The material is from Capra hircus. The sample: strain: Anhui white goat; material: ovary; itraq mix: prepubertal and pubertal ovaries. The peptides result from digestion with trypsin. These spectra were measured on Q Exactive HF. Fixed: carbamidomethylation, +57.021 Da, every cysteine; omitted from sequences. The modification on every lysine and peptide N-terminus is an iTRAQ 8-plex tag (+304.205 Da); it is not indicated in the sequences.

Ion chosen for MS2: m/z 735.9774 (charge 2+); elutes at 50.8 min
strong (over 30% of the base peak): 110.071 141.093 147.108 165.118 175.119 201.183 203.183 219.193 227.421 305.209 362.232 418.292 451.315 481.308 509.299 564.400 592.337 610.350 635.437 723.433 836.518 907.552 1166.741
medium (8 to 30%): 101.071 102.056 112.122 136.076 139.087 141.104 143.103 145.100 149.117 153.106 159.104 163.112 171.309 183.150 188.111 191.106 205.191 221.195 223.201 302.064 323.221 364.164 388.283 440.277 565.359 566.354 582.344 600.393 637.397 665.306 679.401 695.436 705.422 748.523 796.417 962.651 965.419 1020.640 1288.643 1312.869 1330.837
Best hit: GFTLIALK (99%)
Formula: C56[13C]14H119N15[15N]2O16
Monoisotopic mass: 1469.9431 Da
Error: -1.9 ppm
Share of listed intensity explained: 39%
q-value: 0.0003
Order not shown by the fragments: none
Labelled peaks:
451.315  y1
564.400  y2
635.437  y3
748.523  y4
962.651  y6
362.232  b1
509.299  b2
610.350  b3
723.433  b4
836.518  b5
907.552  b6
1020.640  b7
592.337  b3-18
705.422  b4-18
481.308  a2
695.436  a4
305.209  cleaved tag